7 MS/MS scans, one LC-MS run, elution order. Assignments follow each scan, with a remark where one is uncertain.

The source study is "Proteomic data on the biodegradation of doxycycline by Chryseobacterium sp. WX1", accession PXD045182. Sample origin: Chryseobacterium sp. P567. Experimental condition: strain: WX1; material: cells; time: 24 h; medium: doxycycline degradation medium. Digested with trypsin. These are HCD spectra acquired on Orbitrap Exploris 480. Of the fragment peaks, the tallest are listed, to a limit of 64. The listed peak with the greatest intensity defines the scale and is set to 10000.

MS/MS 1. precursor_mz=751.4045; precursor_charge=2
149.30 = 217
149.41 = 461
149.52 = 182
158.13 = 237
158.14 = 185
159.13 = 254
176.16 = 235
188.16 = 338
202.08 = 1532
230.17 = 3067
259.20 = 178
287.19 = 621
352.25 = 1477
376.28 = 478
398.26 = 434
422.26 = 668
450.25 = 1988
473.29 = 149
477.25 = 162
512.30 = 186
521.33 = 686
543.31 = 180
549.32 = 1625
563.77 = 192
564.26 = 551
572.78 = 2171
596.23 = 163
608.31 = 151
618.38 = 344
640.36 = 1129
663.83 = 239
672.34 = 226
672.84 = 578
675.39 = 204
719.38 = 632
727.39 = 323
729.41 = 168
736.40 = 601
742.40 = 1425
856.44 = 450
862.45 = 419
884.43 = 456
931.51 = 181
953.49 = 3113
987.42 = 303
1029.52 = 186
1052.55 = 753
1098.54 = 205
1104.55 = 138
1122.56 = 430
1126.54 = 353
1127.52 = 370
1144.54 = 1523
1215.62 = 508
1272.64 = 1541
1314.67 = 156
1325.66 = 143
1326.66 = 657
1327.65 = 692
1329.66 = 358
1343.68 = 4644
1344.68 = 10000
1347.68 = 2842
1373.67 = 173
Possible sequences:
1. [+229.1629]-GYVPSEQNK[+229.1629] and a sodium ion in place of a proton (+21.982 Da), position not fixed by the fragments [90%]
Ion assignments:
* 953.49 = y6
* 230.17 = tag ion
* 450.25 = b2
* 549.32 = b3
* 742.40 = precursor-H2O++
* 1052.55 = y7
* 521.33 = a3
* 422.26 = a2
* 287.19 = b1
* 1215.62 = y8
* 376.28 = y1
* 884.43 = b6
* 856.44 = y5
* 1126.54 = b8
* 618.38 = y3
* 1098.54 = a8
* 259.20 = a1
* 477.25 = y6++
* 608.31 = y8++
* 473.29 = y2-NH3

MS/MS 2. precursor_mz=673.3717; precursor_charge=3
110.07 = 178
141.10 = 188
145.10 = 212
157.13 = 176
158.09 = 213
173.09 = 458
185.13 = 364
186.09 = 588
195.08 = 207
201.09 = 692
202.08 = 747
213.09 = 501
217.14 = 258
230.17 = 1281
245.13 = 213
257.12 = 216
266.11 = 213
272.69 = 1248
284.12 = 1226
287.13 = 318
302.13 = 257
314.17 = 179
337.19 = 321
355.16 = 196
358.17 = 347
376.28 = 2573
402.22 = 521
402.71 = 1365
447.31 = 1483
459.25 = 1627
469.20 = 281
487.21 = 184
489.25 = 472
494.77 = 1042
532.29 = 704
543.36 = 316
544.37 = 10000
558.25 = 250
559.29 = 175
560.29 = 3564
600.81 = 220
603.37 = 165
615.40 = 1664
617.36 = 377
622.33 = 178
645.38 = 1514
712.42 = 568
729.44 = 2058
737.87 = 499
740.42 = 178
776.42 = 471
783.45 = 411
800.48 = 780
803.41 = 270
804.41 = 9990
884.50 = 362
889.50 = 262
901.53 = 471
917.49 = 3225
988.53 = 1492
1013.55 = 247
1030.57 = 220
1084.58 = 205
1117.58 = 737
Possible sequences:
1. [+229.1629]-GN[+0.9840]SALMIAETANAPAK[+229.1629] [98%]
Ion assignments:
* 544.37 = y3
* 804.41 = b6
* 560.29 = b4
* 917.49 = b7
* 376.28 = y1
* 729.44 = y5
* 615.40 = y4
* 988.53 = b8
* 447.31 = y2
* 230.17 = tag ion
* 272.69 = y3++
* 284.12 = internal AET-H2O
* 800.48 = y6
* 1117.58 = b9
* 532.29 = a4
* 201.09 = internal AE
* 186.09 = internal AN
* 712.42 = y5-NH3
* 402.22 = b2
* 489.25 = b3
* 776.42 = a6
* 901.53 = y7
* 173.09 = internal TA
* 783.45 = y6-NH3
* 185.13 = internal AL
* 884.50 = y7-NH3
* 358.17 = internal TANA
* 287.13 = internal TAN
* 889.50 = a7
* 217.14 = internal LM-CO
* 302.13 = internal AET
* 1013.55 = y8-NH3
* 1030.57 = y8
* 257.12 = internal ANA
* 158.09 = internal AN-CO
* 245.13 = internal LM
* 145.10 = internal TA-CO
* 1084.58 = y9-NH3
* 314.17 = internal IAE
* 157.13 = internal AL-CO

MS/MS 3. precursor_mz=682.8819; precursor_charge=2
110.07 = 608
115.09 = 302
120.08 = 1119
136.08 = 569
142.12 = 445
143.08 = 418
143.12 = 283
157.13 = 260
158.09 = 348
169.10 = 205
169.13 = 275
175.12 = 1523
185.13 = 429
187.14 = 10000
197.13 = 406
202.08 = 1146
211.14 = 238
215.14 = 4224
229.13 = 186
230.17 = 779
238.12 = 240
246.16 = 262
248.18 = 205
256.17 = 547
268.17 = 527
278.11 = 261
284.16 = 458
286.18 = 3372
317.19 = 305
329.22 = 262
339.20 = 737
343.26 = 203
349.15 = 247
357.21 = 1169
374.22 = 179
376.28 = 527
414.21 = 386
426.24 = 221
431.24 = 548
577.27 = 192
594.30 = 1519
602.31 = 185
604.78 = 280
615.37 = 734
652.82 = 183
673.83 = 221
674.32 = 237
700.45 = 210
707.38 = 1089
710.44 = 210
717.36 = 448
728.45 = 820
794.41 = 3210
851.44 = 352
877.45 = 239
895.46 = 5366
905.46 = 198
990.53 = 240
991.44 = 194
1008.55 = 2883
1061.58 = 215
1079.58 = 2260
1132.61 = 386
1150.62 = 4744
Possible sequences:
1. TIAALTSLYNAAR [99%]
Ion assignments:
* 187.14 = a2
* 895.46 = y8
* 1150.62 = y11
* 215.14 = b2
* 286.18 = b3
* 794.41 = y7
* 1008.55 = y9
* 1079.58 = y10
* 175.12 = y1
* 594.30 = y5
* 357.21 = b4
* 707.38 = y6
* 339.20 = b4-H2O
* 136.08 = immonium Y
* 431.24 = y4
* 256.17 = internal IAA
* 268.17 = b3-H2O
* 185.13 = internal IA
* 143.08 = internal AA
* 197.13 = b2-H2O
* 414.21 = y4-NH3
* 1132.61 = y11-H2O
* 158.09 = y1-NH3
* 317.19 = y3
* 115.09 = internal AA-CO
* 246.16 = y2
* 329.22 = a4
* 278.11 = internal YN
* 157.13 = internal IA-CO
* 349.15 = internal YNA
* 990.53 = y9-H2O
* 877.45 = y8-H2O
* 1061.58 = y10-H2O
* 577.27 = y5-NH3
* 229.13 = y2-NH3

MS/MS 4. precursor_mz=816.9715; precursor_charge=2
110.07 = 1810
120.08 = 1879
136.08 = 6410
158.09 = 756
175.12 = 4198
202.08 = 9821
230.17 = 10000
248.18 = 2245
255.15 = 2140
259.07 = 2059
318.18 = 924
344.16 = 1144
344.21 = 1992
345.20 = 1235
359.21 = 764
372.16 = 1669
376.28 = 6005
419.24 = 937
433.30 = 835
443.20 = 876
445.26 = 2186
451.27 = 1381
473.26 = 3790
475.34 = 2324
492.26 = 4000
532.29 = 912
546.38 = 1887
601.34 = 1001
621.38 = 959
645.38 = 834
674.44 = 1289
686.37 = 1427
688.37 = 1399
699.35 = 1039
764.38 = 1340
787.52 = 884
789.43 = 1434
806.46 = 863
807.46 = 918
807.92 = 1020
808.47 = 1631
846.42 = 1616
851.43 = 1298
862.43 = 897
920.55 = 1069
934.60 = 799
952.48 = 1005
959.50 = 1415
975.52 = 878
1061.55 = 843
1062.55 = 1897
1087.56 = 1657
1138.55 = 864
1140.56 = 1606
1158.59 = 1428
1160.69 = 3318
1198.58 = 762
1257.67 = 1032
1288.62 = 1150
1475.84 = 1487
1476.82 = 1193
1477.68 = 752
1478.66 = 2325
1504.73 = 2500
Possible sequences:
1. [+229.1629]-NEPEFLQAVK[+229.1629] [99%]
Ion assignments:
* 230.17 = tag ion
* 376.28 = y1
* 473.26 = b2
* 1160.69 = y8
* 475.34 = y2
* 445.26 = a2
* 344.21 = b1
* 546.38 = y3
* 120.08 = immonium F
* 1087.56 = b7
* 846.42 = b5
* 1158.59 = b8
* 959.50 = b6
* 674.44 = y4
* 699.35 = b4
* 1257.67 = b9
* 787.52 = y5
* 645.38 = y9++
* 934.60 = y6

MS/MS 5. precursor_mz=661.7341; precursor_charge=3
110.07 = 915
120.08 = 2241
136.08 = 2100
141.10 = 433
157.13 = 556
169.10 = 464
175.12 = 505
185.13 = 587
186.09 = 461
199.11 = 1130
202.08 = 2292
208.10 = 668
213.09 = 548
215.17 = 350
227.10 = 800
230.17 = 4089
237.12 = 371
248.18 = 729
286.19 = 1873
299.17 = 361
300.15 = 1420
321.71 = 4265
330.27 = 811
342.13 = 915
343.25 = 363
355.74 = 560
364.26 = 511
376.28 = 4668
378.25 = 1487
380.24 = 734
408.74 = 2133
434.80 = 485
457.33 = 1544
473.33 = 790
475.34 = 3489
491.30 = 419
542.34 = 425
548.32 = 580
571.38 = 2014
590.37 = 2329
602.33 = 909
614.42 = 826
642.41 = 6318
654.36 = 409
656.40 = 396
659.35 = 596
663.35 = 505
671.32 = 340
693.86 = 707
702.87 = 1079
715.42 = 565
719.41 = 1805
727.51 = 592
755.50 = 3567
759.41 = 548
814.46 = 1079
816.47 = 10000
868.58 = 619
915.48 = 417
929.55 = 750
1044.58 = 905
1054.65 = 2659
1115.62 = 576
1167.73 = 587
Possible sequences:
1. K[+229.1629]VNAILADLPEDVK[+229.1629] [98%]
Ion assignments:
* 816.47 = y5
* 642.41 = b4
* 376.28 = y1
* 321.71 = b4++
* 230.17 = tag ion
* 755.50 = b5
* 475.34 = y2
* 1054.65 = b8
* 590.37 = y3
* 408.74 = y5++
* 571.38 = b3
* 286.19 = b3++
* 719.41 = y4
* 457.33 = b2
* 378.25 = b5++
* 300.15 = internal LAD
* 199.11 = internal PE-CO
* 342.13 = internal PED
* 1044.58 = y7
* 614.42 = a4
* 330.27 = a1
* 227.10 = internal PE
* 929.55 = y6
* 868.58 = b6
* 185.13 = internal AI
* 1167.73 = b9
* 1115.62 = y8
* 157.13 = internal AI-CO
* 434.80 = b6++
* 186.09 = internal NA
* 299.17 = internal NAI

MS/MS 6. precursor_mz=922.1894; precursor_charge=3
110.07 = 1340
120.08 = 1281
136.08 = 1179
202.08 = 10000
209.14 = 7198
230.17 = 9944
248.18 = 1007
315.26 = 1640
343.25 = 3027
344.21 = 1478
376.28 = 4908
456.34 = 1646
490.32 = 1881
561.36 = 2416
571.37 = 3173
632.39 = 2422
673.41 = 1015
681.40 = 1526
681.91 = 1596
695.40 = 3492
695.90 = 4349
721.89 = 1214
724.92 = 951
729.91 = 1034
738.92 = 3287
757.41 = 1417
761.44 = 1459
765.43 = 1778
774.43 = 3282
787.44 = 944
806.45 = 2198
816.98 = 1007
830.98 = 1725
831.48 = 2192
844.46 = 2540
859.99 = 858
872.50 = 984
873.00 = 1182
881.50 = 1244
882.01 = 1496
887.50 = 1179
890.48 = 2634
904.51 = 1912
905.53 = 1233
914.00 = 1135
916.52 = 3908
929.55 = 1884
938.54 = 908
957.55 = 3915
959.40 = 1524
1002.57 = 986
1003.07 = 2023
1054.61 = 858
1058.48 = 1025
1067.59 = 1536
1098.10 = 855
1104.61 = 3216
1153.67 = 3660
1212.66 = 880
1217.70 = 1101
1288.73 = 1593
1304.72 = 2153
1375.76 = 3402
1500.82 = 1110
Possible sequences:
1. [+229.1629]-LIDESGLPVHSAITLEEAANK[+229.1629]V [80%]
2. something else [20%]
Ion assignments:
* 230.17 = tag ion
* 957.55 = b7
* 916.52 = precursor-NH3+++
* 1153.67 = b9
* 571.37 = b3
* 343.25 = b1
* 844.46 = b6
* 806.45 = y13++
* 904.51 = y15++
* 929.55 = a7
* 456.34 = b2
* 315.26 = a1
* 110.07 = immonium H
* 787.44 = b5
* 1054.61 = b8

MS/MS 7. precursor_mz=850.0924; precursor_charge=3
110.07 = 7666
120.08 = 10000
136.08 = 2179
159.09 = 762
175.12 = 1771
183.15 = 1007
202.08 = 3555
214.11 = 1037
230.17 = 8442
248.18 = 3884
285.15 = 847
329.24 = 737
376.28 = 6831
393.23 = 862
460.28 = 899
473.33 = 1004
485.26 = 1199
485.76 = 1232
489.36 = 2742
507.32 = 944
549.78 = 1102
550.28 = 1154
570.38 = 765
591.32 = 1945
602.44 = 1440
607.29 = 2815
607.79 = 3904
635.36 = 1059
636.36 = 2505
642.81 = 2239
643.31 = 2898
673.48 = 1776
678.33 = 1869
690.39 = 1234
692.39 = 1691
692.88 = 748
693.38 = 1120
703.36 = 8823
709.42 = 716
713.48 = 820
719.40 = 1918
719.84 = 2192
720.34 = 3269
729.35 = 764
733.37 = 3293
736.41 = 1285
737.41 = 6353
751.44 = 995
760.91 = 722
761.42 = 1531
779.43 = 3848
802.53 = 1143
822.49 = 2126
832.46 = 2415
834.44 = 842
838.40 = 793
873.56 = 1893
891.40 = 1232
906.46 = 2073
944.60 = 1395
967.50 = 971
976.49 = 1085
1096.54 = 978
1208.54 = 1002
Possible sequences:
1. [+229.1629]-SADWSDTFSIIEFNENSK[+229.1629] [50%]
2. something else [50%]
Ion assignments:
* 120.08 = immonium F
* 230.17 = tag ion
* 376.28 = y1
* 891.40 = b6
* 485.26 = b3-H2O
* 1208.54 = b9-H2O
* 1096.54 = y7
* 967.50 = y6
* 159.09 = immonium W